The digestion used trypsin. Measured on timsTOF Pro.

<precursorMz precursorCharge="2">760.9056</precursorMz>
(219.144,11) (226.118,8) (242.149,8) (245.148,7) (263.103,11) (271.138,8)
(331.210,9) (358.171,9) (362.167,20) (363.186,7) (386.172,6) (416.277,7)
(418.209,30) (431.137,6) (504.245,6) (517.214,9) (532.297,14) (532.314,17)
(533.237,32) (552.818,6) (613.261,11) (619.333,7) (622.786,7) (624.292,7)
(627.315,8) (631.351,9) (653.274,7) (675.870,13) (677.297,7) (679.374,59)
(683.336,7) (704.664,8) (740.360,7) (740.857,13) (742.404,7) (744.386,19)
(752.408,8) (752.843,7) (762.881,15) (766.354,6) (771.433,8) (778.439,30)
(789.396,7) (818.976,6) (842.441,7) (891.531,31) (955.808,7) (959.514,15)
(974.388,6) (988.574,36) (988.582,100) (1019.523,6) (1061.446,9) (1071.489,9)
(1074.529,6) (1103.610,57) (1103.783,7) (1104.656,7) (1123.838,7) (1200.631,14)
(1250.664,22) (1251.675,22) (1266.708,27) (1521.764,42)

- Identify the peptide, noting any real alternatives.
  - GNVFDPIVFGSIQK (confident)

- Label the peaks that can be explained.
  242.149 -> IQ internal; 263.103 -> FD internal; 271.138 -> b3; 418.209 -> b4; 532.314 -> y5; 533.237 -> b5; 613.261 -> b6-NH3; 679.374 -> y6; 752.408 -> precursor-NH3²⁺; 778.439 -> y7; 842.441 -> b8; 891.531 -> y8; 988.582 -> y9; 1103.610 -> y10; 1250.664 -> y11; 1251.675 -> y11 M+1

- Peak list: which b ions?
  b3, b4, b5 and b8.

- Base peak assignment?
  Assignment for m/z 988.582: y9, i.e. the last 9 residues (PIVFGSIQK), charge 1+.

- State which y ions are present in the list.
  y5, y6, y7, y8, y9, y10 and y11.